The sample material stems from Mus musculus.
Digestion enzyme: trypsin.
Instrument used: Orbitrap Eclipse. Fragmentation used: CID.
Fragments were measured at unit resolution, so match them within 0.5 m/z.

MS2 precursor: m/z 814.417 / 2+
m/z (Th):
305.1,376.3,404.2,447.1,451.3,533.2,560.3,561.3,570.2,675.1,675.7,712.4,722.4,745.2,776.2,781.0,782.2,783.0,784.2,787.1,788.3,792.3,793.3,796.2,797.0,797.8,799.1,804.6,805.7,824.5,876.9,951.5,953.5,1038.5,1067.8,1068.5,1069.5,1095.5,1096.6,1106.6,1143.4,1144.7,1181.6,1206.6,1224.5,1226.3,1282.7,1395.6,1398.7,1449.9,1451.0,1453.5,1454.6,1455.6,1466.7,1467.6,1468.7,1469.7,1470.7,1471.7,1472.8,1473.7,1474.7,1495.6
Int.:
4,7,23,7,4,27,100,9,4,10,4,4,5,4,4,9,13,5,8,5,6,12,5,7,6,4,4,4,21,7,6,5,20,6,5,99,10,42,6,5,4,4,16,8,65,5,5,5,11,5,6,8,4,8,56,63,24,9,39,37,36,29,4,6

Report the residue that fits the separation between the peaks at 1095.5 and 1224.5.
Delta = 129.0; match: glutamate (E) (residue mass 129.0).

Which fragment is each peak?
mz,ion
447.1,y4
560.3,y5
951.5,y8
1038.5,y9
1095.5,y10
1224.5,y11
404.2,b1
533.2,b2
824.5,b5
953.5,b6
1068.5,b7
1181.6,b8
1282.7,b9
1206.6,y11-18
376.3,a1
805.7,precursor-18^2+
561.3,y5 13C
1069.5,b7 13C
1096.6,y10 13C

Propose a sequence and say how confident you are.
[TMTpro]-VEGSFEDLTGNR
Est. probability: 0.99

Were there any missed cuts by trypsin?
There are none.

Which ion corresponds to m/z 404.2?
The ion b1 accounts for m/z 404.2: the first residue (V), charge 1+.